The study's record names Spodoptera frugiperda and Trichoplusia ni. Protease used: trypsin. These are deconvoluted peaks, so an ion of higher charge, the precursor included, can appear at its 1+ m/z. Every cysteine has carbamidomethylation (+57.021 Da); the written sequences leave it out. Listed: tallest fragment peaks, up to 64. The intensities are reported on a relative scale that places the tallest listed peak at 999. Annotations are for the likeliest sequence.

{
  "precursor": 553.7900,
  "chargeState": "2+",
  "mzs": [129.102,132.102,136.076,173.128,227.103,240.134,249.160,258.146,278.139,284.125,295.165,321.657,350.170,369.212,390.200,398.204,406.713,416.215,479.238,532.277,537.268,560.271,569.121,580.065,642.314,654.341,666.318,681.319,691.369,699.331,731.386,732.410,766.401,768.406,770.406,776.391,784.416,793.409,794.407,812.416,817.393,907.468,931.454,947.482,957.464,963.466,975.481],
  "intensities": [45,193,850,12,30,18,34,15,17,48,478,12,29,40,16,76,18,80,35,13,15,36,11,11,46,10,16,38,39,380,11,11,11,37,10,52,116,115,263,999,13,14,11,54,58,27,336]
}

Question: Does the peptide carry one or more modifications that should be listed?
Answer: No modification to report.

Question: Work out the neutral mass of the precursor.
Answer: From (m/z − 1.00728) × 2 we get 1105.565 Da.

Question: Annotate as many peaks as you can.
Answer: 132.102 = y1, 295.165 = y2, 691.369 = y6, 258.146 = b2, 416.215 = b4, 642.314 = b6, 321.657 = b6(2+), 699.331 = b7, 350.170 = b7(2+), 812.416 = b8, 406.713 = b8(2+), 975.481 = b9, 240.134 = b2-H2O, 398.204 = b4-H2O, 681.319 = b7-H2O, 794.407 = b8-H2O, 957.464 = b9-H2O, 479.238 = b9-H2O(2+), 947.482 = a9, 227.103 = internal-PE, 284.125 = internal-PEG, 560.271 = internal-PEGLY, 136.076 = imm(Y)

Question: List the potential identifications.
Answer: KEGTPEGLYL
How sure: 0.99

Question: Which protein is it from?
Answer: 26S proteasome regulatory subunit 4 (LOC118275905, A0A2H1W1T9, Spodoptera frugiperda), residues 430 to 439; it is shared, with other genes numbering 1.

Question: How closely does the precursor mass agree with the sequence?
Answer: Calculation gives m/z 553.7900, hence an error of -0.1 ppm.